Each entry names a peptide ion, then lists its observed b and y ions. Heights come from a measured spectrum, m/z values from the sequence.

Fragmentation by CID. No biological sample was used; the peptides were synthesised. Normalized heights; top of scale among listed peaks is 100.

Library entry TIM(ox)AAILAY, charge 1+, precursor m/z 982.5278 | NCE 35
362.174 1 b3
366.202 1 y3
433.212 1 b4
479.286 1 y4
504.249 6 b5
550.324 1 y5
617.333 19 b6
621.361 1 y6
730.417 35 b7
768.396 3 y7
801.454 100 b8
881.480 1 y8

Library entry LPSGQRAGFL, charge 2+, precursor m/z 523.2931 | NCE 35
211.144 4 b2
279.170 4 y2
282.169 1 y5++
298.176 1 b3
320.182 1 b6++
336.192 1 y3
346.198 1 y6++
355.198 1 b4
355.701 1 b7++
374.709 1 y7++
384.212 1 b8++
407.229 2 y4
418.225 4 y8++
457.746 18 b9++
466.751 100 y9++
483.256 2 b5
563.330 3 y5
639.357 2 b6
691.389 2 y6
710.394 2 b7
748.410 6 y7
767.416 2 b8
835.442 20 y8
914.484 3 b9
932.495 3 y9

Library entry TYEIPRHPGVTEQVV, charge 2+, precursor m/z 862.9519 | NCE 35
265.118 3 b2
345.213 1 y3
394.161 10 b3
449.233 1 b7++
474.256 1 y4
483.256 1 y9++
497.759 1 b8++
507.245 5 b4
526.270 1 b9++
561.307 1 y10++
575.304 3 y5
604.298 2 b5
609.833 12 y11++
626.328 2 b11++
666.375 8 y12++
674.372 2 y6
690.849 10 b12++
730.896 8 y13++
731.393 4 y7
754.878 75 b13++
760.399 8 b6
804.412 100 b14++
812.428 2 y14++
828.446 34 y8
897.458 45 b7
965.505 4 y9
994.510 1 b8
1051.532 2 b9
1121.606 2 y10
1150.600 18 b10
1218.659 37 y11
1251.648 1 b11
1331.743 2 y12
1380.691 5 b12
1460.786 1 y13
1508.749 1 b13

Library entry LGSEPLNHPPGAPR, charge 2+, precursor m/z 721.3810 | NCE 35
272.172 5 y2
343.209 1 y3
387.187 3 b4
400.230 3 y4
423.222 1 y8++
497.283 13 y5
528.291 41 y10++
550.280 1 b11++
585.799 1 b12++
592.812 4 y11++
594.336 100 y6
597.324 31 b6
636.328 6 y12++
664.839 3 y13++
731.395 15 y7
845.438 7 y8
848.426 51 b8
945.479 6 b9
958.522 1 y9
1042.532 1 b10
1055.574 18 y10
1099.553 1 b11
1170.590 7 b12
1267.643 4 b13
1328.671 1 y13

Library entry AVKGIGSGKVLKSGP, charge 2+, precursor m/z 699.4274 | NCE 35
260.124 1 y3
299.208 3 b3
307.187 1 b7++
356.229 5 b4
388.219 6 y4
393.248 1 y8++
436.764 1 y9++
465.274 1 y10++
469.313 9 b5
501.303 5 y5
505.821 1 b11++
526.335 3 b6
550.327 7 y12++
569.869 17 b12++
600.372 4 y6
613.367 13 b7
613.385 13 b13++
614.375 19 y13++
641.896 100 b14++
670.388 3 b8
728.466 1 y7
785.488 4 y8
798.483 3 b9
872.520 4 y9
897.552 4 b10
929.541 24 y10
1010.636 13 b11
1042.625 4 y11
1099.647 14 y12
1138.731 5 b12
1225.763 1 b13
1227.742 1 y13
1282.784 4 b14

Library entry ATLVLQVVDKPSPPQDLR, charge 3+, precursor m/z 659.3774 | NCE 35
266.148 1 y4++
286.176 6 b3
288.203 43 y2
314.674 4 y5++
363.201 75 y6++
385.245 25 b4
403.230 3 y3
455.243 46 y8++
498.329 23 b5
519.291 25 y9++
531.289 5 y4
534.327 20 b10++
576.804 31 y10++
582.853 11 b11++
626.338 100 y11++
626.369 100 b12++
626.387 100 b6
628.341 31 y5
674.895 3 b13++
675.872 31 y12++
723.422 3 b14++
725.394 93 y6
725.456 93 b7
739.902 59 y13++
787.451 22 b15++
796.444 91 y14++
812.426 25 y7
824.524 17 b8
844.965 13 b16++
845.978 60 y15++
901.507 9 b17++
902.520 66 y16++
909.479 31 y8
939.551 19 b9
1037.574 1 y9
1067.646 33 b10
1251.669 26 y11
1251.731 26 b12
1348.783 1 b13

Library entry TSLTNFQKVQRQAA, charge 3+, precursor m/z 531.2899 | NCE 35
161.092 4 y2
189.087 10 b2
223.130 1 y4++
287.159 1 y5++
289.151 5 y3
302.171 2 b3
336.693 1 y6++
400.741 8 y7++
403.219 5 b4
445.252 7 y4
464.770 12 y8++
510.280 5 b9++
517.262 6 b5
538.304 7 y9++
573.310 10 y5
574.309 5 b10++
595.325 33 y10++
645.849 68 y11++
652.359 1 b11++
664.330 1 b6
672.379 5 y6
702.391 100 y12++
716.389 7 b12++
745.907 22 y13++
751.907 5 b13++
792.389 1 b7
800.474 2 y7
920.484 1 b8
928.532 1 y8
1019.552 1 b9
1075.601 1 y9

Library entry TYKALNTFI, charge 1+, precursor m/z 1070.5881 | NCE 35
380.218 1 y3
393.213 4 b3
464.250 16 b4
494.261 2 y4
577.334 30 b5
607.345 2 y5
678.382 3 y6
691.377 22 b6
792.425 40 b7
806.477 32 y7
939.493 100 b8
969.540 1 y8

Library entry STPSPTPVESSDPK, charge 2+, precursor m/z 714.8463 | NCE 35
244.166 59 y2
286.140 1 b3
359.193 1 y3
373.172 14 b4
381.187 1 y7++
429.714 2 y8++
446.225 1 y4
470.225 1 b5
480.238 1 y9++
528.764 57 y10++
533.257 9 y5
571.272 6 b6
572.280 6 y11++
662.299 7 y6
668.325 1 b7
671.330 7 y13++
761.368 1 y7
767.393 2 b8
858.420 39 y8
896.436 3 b9
959.468 5 y9
983.468 1 b10
1056.521 100 y10
1070.500 1 b11
1143.553 12 y11
1185.527 56 b12
1240.606 25 y12
1282.580 1 b13
1341.653 1 y13